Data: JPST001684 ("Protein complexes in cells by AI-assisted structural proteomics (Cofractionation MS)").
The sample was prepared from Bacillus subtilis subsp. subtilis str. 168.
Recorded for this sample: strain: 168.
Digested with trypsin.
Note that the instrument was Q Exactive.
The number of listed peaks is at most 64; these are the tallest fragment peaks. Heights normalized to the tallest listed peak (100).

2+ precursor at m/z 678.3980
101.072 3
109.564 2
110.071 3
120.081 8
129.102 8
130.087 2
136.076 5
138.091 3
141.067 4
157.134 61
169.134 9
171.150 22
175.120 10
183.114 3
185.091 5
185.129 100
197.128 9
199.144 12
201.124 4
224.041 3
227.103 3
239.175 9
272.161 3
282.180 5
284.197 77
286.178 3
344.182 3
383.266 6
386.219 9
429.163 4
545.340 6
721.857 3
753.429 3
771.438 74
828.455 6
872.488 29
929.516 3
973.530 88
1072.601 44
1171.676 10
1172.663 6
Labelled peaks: y(1) +R (175.120); y(5) (545.340); y(7) +PE (771.438); y(7)++ (386.219); y(8) +T (872.488); y(9) +T (973.530); y(10) +V (1072.601); y(11) +V (1171.676); b(2) +AI (185.129); b(3) +V (284.197); b(4) +V (383.266); y(7)-H2O (753.429); a(2) (157.134); VV-CO internal (171.150); VT-H2O internal (183.114); VV internal (199.144); VT internal (201.124); PE internal (227.103); ISA internal (272.161)
Best match: AIVVTTPEISAVR 0.99
Modified residues: none
Chemical formula: C60H106N16O19
Theoretical neutral mass: 1354.7820 Da
Precursor mass error: -0.4 ppm
Cleavages seen: 7 of 12
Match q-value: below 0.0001
Protein match: Septum site-determining protein MinD (minD, Q01464)
Species: Bacillus subtilis
Order not shown by the fragments: A1-I2, P7-E8, I9-V12